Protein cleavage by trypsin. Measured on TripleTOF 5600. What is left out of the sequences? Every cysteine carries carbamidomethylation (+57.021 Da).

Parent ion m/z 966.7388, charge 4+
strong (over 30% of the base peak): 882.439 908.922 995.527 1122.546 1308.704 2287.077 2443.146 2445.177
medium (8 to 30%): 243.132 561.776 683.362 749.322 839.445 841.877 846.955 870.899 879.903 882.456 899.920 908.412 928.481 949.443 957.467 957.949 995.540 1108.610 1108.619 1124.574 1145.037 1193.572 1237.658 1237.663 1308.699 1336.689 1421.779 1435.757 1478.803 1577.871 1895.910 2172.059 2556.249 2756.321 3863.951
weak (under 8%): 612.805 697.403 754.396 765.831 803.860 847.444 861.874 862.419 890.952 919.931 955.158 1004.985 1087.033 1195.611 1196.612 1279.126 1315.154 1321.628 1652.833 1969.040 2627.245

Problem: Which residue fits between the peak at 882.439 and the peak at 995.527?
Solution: The residue matching the gap of 113.088 is leucine or isoleucine (L/I), residue mass 113.084.

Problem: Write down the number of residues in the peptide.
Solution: The peptide has 35 residues.

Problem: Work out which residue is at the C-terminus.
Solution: K (lysine).

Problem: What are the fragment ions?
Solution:
839.445: y7
1122.546: y10 +PAD
561.776: y10^2
1336.689: y12 +LT
1435.757: y13 +V
890.952: y16^2 +ESE
1895.910: y17 +D
1004.985: y18^2 +I
2172.059: y19 +Y
2287.077: y20 +D
1193.572: y21^2 +V
2443.146: y22 +G
2556.249: y23 +I
2627.245: y24 +A
2756.321: y25 +E
683.362: b6
754.396: b7 +A
882.439: b8 +Q
995.527: b9 +I
1108.619: b10 +L
1237.658: b11 +E
1308.699: b12 +A
1421.779: b13 +I
1478.803: b14 +G
1577.871: b15 +V
846.955: b16^2 +D
928.481: b17^2 +Y
1969.040: b18 +I
3863.951: p
243.132: internal-LE

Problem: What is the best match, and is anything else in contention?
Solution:
* IGHFVEAQILEAIGVDYIDESEVLTPADDVNHINK (prob. 99%)

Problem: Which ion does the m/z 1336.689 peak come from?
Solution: m/z 1336.689 is assigned as y12, that is, the last 12 residues (LTPADDVNHINK), charge 1+.

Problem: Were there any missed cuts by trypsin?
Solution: Missed sites: 0.

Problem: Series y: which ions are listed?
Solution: y7, y10, y12, y13, y16, y17, y18, y19, y20, y21, y22, y23, y24 and y25.